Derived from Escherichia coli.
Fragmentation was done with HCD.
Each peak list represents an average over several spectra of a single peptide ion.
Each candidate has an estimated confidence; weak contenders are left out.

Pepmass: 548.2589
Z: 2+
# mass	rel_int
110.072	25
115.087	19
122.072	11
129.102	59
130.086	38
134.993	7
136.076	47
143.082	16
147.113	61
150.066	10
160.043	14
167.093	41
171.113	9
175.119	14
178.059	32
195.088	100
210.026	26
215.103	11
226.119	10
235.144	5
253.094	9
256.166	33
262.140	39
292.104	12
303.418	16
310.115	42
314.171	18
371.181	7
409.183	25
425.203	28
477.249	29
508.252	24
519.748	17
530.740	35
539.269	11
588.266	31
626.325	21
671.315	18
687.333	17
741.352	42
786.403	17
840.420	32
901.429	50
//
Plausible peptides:
1. GHDVVYYDK (confidence 0.99)
Mods: none; Calculated mass: 1094.5033 Da; Bond coverage: 8 of 8; Residues the ladder does not order: none
Interpreted peaks:
| m/z | ion |
|---|---|
| 110.072 | Imm-H |
| 129.102 | y1-H2O |
| 130.086 | y1-NH3 |
| 136.076 | Imm-Y |
| 147.113 | y1 |
| 167.093 | a2 |
| 195.088 | b2 |
| 215.103 | internal-DV |
| 253.094 | internal-HD |
| 262.140 | y2 |
| 292.104 | b3-H2O |
| 310.115 | b3 |
| 314.171 | internal-DVV |
| 409.183 | b4 |
| 425.203 | y3 |
| 508.252 | b5 |
| 519.748 | y8++ |
| 588.266 | y4 |
| 671.315 | b6 |
| 687.333 | y5 |
| 786.403 | y6 |
| 901.429 | y7 |